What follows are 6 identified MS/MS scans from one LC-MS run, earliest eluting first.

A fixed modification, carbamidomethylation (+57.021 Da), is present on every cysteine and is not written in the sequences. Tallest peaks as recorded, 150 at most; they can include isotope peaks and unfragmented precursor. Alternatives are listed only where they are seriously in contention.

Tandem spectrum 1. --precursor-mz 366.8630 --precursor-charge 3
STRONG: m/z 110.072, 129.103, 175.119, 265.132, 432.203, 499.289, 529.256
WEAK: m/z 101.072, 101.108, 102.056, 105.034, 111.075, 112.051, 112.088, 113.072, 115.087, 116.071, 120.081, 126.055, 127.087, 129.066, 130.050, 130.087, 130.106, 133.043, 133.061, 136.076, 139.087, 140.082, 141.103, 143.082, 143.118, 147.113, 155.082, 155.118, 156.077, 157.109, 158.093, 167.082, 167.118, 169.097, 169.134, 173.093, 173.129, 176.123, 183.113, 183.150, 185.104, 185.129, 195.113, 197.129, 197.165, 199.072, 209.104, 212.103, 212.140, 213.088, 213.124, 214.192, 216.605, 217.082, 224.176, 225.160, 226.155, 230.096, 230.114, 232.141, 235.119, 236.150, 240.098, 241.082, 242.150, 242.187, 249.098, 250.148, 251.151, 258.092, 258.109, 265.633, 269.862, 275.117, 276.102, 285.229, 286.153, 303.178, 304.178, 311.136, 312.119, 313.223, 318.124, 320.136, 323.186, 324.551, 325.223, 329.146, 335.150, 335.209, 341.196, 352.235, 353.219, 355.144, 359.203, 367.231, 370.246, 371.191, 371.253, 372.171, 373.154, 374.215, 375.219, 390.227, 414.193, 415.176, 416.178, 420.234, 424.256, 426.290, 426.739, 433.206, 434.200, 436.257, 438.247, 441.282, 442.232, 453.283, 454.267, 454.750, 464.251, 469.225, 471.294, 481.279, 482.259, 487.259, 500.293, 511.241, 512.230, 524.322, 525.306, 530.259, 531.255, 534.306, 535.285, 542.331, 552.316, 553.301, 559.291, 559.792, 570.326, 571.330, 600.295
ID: KLQEAPPCR - near certain
Error: +1.8 ppm
Intensity explained: 57%
Species: Macrostomum lignano
Annotated peaks: y3 (432.203), y4 (529.256), y1 (175.119), y4²⁺ (265.132), b4 (499.289), imm(E) (102.056), y3 13C (433.206), y4 13C (530.259), b3 (370.246), QE internal (258.109), y3-NH3 (415.176), b5 (570.326), b4-H2O (481.279), b2 (242.187), QEA internal (329.146), imm(R-NH3) (112.088), y2 (335.150), PP internal (195.113), imm(Q) (101.072), b3-NH3 (353.219), y2-NH3 (318.124), b5-H2O (552.316), PC internal (258.092), y4-NH3 (512.230), y1-NH3 (158.093), LQE internal (371.191), LQ internal (242.150), b3-H2O (352.235), b4 13C (500.293), b2-H2O (224.176), QE-H2O internal (240.098), y4²⁺ 13C (265.633), a4 (471.294), a5 (542.331), y3²⁺ (216.605), AP-CO internal (141.103), PC-CO internal (230.096), QE-CO internal (230.114), QEA-H2O internal (311.136), b4-NH3 (482.259), b2-NH3 (225.160), b5 13C (571.330), y1-H2O (157.109), a2 (214.192), imm(C(cam)) (133.043), a1 (101.108), b5-NH3 (553.301), PP-CO internal (167.118), b4²⁺ (250.148), AP internal (169.097), LQEA internal (442.232), y1 13C (176.123), y3-NH3 13C (416.178), y5 (600.295), PPC internal (355.144), y3-H2O (414.193)

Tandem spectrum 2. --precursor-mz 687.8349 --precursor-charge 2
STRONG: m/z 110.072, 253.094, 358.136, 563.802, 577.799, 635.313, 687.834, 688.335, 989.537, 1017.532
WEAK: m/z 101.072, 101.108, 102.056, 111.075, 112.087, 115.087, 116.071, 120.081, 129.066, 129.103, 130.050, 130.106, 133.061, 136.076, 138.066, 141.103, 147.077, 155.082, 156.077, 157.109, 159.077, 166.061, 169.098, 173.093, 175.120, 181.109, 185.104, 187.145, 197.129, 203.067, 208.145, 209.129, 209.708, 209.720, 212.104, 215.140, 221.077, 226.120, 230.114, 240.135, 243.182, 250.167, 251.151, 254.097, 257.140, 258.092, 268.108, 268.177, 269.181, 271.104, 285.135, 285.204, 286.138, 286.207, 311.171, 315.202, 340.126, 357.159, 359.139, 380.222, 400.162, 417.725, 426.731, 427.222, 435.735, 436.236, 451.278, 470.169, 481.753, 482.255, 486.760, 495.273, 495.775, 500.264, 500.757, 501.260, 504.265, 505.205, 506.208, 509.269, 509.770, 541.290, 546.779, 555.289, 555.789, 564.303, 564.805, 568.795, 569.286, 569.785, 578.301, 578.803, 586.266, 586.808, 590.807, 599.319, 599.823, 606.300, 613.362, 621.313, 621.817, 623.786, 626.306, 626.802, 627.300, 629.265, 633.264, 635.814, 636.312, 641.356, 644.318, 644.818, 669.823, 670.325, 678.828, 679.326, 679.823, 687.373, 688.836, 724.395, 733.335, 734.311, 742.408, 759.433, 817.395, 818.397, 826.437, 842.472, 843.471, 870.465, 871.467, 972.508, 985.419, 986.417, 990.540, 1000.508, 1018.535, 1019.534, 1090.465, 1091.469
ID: KRPCVTQFHDS - near certain
Error: +3.1 ppm
Intensity explained: 73%
Annotated peaks: imm(H) (110.072), prec²⁺ (687.834), prec²⁺ 13C (688.335), b10²⁺ (635.313), y3 (358.136), b8 (1017.532), a8 (989.537), HD internal (253.094), b9²⁺ (577.799), b10²⁺ 13C (635.814), b2-NH3 (268.177), b2 (285.204), b7 (870.465), b9²⁺ 13C (578.301), imm(F) (120.081), b8 13C (1018.535), FH internal (285.135), a8 13C (990.540), prec-NH3²⁺ (679.326), prec-H2O²⁺ (678.828), y4 (505.205), y9 (1090.465), prec²⁺ 13C2 (688.836), FHD internal (400.162), b7 13C (871.467), b9-NH3²⁺ (569.286), a5 (613.362), FH-CO internal (257.140), b8²⁺ (509.269), b10-NH3²⁺ (626.802), b7²⁺ (435.735), y3-H2O (340.126), b5 (641.356), a7 (842.472), prec-NH3²⁺ 13C (679.823), b8-NH3²⁺ (500.757), y9 13C (1091.469), PC internal (258.092), b10-NH3²⁺ 13C (627.300), b7-NH3²⁺ (427.222), b10²⁺ 13C2 (636.312), imm(Q) (101.072), b9-NH3²⁺ 13C (569.785), y3 13C (359.139), TQ internal (230.114), b8-NH3 (1000.508), PCV internal (357.159), b6 (742.408), b6-H2O (724.395), b10-H2O²⁺ (626.306), y6 (734.311), imm(R-NH3) (112.087), imm(H) 13C (111.075), TQ-H2O internal (212.104), b7²⁺ 13C (436.236), PCVTQ internal (586.266), y2 (221.077), b8²⁺ 13C (509.770), b2-NH3 13C (269.181), b9-H2O²⁺ (568.795), b8-H2O²⁺ (500.264), b9²⁺ 13C2 (578.803), y10²⁺ (623.786), y2-H2O (203.067), PCVTQF internal (733.335), FH internal 13C (286.138), a7 13C (843.471), HD internal 13C (254.097), y5 (633.264), b2 13C (286.207), b8 13C2 (1019.534), a1 (101.108), b8-NH3²⁺ 13C (501.260), y4 13C (506.208), b7-H2O²⁺ (426.731)

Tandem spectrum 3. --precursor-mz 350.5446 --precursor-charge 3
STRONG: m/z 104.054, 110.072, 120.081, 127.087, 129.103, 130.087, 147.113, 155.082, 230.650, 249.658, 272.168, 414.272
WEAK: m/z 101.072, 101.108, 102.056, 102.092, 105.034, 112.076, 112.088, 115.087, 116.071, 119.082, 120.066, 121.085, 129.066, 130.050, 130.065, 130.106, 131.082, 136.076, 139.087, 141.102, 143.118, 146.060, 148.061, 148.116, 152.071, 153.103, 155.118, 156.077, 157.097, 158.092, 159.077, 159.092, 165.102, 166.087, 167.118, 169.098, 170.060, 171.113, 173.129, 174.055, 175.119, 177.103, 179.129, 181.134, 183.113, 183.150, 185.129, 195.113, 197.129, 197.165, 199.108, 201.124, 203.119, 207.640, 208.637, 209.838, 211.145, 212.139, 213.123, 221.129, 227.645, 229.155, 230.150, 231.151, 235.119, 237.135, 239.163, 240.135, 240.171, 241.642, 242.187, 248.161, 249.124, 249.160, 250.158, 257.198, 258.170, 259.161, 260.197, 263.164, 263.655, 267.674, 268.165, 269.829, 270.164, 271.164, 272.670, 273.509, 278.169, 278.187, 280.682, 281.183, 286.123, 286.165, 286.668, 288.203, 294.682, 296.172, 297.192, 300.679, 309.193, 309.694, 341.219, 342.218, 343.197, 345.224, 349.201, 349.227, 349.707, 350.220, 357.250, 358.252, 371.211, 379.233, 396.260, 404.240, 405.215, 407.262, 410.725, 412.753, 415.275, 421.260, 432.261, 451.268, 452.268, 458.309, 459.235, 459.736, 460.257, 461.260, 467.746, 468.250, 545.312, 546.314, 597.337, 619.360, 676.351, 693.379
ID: KKTFMGPLK - near certain
Error: +1.6 ppm
Intensity explained: 37%
Annotated peaks: b2²⁺ (129.103), y4 (414.272), imm(F) (120.081), y1 (147.113), y1-NH3 (130.087), imm(M) (104.054), y3 (357.250), y2 (260.197), y3²⁺ (179.129), y5 (545.312), b2-NH3 (240.171), y4 13C (415.275), GPL internal (268.165), y2-H2O (242.187), MGP internal (286.123), b3-NH3²⁺ (171.113), y4²⁺ (207.640), a1 (101.108), b6 (693.379), b2 (257.198), imm(F) 13C (121.085), y5 13C (546.314), b6-NH3 (676.351), y3 13C (358.252), b3-NH3 (341.219), y4-H2O (396.260), y1 13C (148.116)

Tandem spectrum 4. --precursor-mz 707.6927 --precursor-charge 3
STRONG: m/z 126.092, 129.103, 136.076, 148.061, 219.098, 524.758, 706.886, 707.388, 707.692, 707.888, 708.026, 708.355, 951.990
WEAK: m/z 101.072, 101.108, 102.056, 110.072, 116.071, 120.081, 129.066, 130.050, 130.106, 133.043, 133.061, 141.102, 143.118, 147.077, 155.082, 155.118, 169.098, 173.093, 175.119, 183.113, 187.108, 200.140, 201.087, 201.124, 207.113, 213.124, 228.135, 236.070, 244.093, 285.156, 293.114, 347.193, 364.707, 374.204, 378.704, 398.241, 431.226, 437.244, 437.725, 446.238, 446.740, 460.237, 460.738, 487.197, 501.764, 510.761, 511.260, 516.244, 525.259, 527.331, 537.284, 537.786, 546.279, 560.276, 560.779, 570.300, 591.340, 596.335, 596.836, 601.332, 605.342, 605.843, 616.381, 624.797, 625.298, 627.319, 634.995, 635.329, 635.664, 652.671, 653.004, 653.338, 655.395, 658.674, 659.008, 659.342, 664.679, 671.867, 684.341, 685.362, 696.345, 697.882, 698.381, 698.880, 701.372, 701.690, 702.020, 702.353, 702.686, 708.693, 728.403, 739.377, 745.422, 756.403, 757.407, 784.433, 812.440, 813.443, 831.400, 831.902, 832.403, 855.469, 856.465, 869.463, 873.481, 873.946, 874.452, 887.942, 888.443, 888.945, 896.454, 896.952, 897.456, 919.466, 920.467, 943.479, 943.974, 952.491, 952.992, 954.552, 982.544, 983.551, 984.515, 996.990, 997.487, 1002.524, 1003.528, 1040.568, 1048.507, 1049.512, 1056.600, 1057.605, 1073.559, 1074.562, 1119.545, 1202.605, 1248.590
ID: KAEREAAYEAEQERIKAE - near certain
Error: +3.0 ppm
Intensity explained: 53%
Annotated peaks: prec³⁺ (707.692), prec³⁺ 13C (708.026), prec³⁺ 13C2 (708.355), imm(Y) (136.076), y2 (219.098), y1 (148.061), b16²⁺ (951.990), b9²⁺ (524.758), b16²⁺ 13C (952.491), imm(E) (102.056), prec-NH3³⁺ (702.020), b10²⁺ (560.276), prec-NH3³⁺ 13C (702.353), y7 (873.481), b14²⁺ (831.400), y9 (1073.559), y8 (1002.524), b8²⁺ (460.237), b7 (756.403), b16²⁺ 13C2 (952.992), b9 (1048.507), y1-H2O (130.050), b15²⁺ (887.942), y2-H2O (201.087), b9²⁺ 13C (525.259), y9²⁺ (537.284), y6 (745.422), b8 (919.466), y7-H2O (855.469), y3 (347.193), b14²⁺ 13C (831.902), b11²⁺ (624.797), b15²⁺ 13C (888.443), prec-H2O³⁺ (701.690), b7²⁺ (378.704), imm(Q) (101.072), b10²⁺ 13C (560.779), prec³⁺ 13C3 (708.693), y9 13C (1074.562), y17²⁺ (996.990), y5 (616.381), prec-NH3³⁺ 13C2 (702.686), y7²⁺ (437.244), y8²⁺ (501.764), y10 (1202.605), y8 13C (1003.528), y7-H2O 13C (856.465), b8²⁺ 13C (460.738), b9 13C (1049.512), b7-NH3 (739.377), y8-H2O (984.515), YE internal (293.114), b2 (200.140), b16-NH3²⁺ (943.479), b10 (1119.545), b11²⁺ 13C (625.298), b9-NH3²⁺ (516.244), y17²⁺ 13C (997.487), b6 (685.362), b11 (1248.590), b14²⁺ 13C2 (832.403), ERIK internal (527.331), a1 (101.108), y9²⁺ 13C (537.786), b7 13C (757.407), a7 (728.403), b2-NH3 (183.113), b15²⁺ 13C2 (888.945), b8 13C (920.467), b16-NH3²⁺ 13C (943.974)

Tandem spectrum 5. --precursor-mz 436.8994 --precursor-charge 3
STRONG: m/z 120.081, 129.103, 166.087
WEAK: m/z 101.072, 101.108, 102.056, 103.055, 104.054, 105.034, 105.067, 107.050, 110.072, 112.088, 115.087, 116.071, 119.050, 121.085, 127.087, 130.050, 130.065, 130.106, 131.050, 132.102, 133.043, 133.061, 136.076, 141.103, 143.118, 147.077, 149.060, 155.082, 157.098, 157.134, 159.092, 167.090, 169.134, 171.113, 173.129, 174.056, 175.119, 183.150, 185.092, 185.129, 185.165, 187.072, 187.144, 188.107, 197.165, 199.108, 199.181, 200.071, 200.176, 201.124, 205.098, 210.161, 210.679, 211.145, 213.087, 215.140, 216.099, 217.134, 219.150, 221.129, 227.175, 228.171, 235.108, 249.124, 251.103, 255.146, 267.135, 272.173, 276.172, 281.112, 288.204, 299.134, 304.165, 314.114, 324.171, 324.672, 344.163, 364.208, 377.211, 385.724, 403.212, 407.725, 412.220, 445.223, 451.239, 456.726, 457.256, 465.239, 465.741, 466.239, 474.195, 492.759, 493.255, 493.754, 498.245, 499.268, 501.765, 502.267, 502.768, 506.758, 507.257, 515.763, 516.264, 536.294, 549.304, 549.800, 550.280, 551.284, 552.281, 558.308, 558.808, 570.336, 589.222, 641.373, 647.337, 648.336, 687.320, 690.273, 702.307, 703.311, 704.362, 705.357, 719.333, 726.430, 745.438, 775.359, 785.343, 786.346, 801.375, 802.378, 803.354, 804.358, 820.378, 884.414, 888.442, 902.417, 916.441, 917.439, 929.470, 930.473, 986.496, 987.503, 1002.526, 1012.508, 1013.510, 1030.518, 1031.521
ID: KVIDRDSDTIF - near certain
Error: +3.2 ppm
Intensity explained: 46%
Annotated peaks: imm(F) (120.081), y1 (166.087), imm(F) 13C (121.085), b8 (929.470), b8²⁺ (465.239), b9-H2O (1012.508), b9-H2O²⁺ (506.758), b9 (1030.518), b9²⁺ (515.763), y1 13C (167.090), b9-H2O 13C (1013.510), b8²⁺ 13C (465.741), b8 13C (930.473), b9-H2O²⁺ 13C (507.257), b8-NH3²⁺ (456.726), b2-NH3 (211.145), b9 13C (1031.521), b9²⁺ 13C (516.264), a9 (1002.526), TI-CO internal (187.144), b2 (228.171), b7²⁺ (407.725), a1 (101.108), a2 (200.176), TI internal (215.140), DRDS internal (474.195), b6²⁺ (364.208), imm(R-NH3) (112.088), b2-H2O (210.161), b8²⁺ 13C2 (466.239)

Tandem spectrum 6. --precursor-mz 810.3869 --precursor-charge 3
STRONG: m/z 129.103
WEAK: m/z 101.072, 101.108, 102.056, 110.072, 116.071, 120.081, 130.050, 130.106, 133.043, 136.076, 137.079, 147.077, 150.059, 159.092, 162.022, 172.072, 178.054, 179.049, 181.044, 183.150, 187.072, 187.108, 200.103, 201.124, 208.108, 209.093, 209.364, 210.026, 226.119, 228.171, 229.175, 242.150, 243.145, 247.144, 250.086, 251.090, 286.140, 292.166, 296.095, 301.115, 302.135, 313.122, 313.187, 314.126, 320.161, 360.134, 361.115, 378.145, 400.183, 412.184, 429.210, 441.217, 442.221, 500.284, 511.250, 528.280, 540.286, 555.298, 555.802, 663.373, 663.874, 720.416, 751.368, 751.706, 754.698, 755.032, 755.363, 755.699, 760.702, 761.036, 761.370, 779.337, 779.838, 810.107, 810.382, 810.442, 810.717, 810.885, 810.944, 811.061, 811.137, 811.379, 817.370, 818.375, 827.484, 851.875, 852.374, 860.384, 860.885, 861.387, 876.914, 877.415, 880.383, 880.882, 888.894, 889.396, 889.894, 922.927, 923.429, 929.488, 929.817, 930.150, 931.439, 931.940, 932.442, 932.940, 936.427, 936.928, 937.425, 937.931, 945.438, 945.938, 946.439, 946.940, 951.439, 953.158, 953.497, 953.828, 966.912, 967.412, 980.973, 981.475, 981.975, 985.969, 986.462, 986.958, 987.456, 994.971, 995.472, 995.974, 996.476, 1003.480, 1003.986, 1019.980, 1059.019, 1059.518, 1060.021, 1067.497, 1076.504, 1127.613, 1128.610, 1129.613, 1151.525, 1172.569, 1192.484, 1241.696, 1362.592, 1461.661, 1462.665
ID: KNGEVSSDYNGPREADGIVKYM - very likely
Error: +2.5 ppm
Intensity explained: 40%
Annotated peaks: imm(Y) (136.076), b18²⁺ (945.438), b18²⁺ 13C (945.938), b19²⁺ 13C (995.472), y2 (313.122), b19²⁺ (994.971), y3 (441.217), b19²⁺ 13C2 (995.974), b18²⁺ 13C2 (946.439), b17²⁺ (888.894), b17²⁺ 13C (889.396), b18-NH3²⁺ (936.928), b2-NH3 (226.119), b19-NH3²⁺ (986.462), b16²⁺ (860.384), b16²⁺ 13C (860.885), NGE internal (301.115), b19-NH3²⁺ 13C (986.958), prec³⁺ 13C (810.717), b8 (817.370), b18-NH3²⁺ 13C (937.425), b5 (528.280), b2 (243.145), b20²⁺ 13C (1059.518), a1 (101.108), b19²⁺ 13C3 (996.476), y3 13C (442.221), y1 (150.059), imm(E) (102.056), b4 (429.210), b17-NH3²⁺ (880.383), b17²⁺ 13C2 (889.894), b20²⁺ (1059.019), b18-H2O²⁺ (936.427), b18²⁺ 13C3 (946.940), b16-NH3²⁺ (851.875), b19-NH3²⁺ 13C2 (987.456), y4 (540.286), b4-NH3 (412.184), prec³⁺ (810.382), y2 13C (314.126), a5 (500.284), b20²⁺ 13C2 (1060.021), b5-NH3 (511.250), b16²⁺ 13C2 (861.387), imm(Y) 13C (137.079), b18-NH3²⁺ 13C2 (937.931), b19-H2O²⁺ (985.969), y17²⁺ (951.439), b16-NH3²⁺ 13C (852.374), b17-NH3²⁺ 13C (880.882), GEV internal (286.140), b8 13C (818.375), b8-H2O²⁺ (400.183)

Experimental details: Sample organism: Macrostomum lignano. Experimental condition: strain: DV1; material: tail tissue; extract: deglycosylated. The proteins were cleaved with Lys-N. Instrument: Q Exactive, HCD.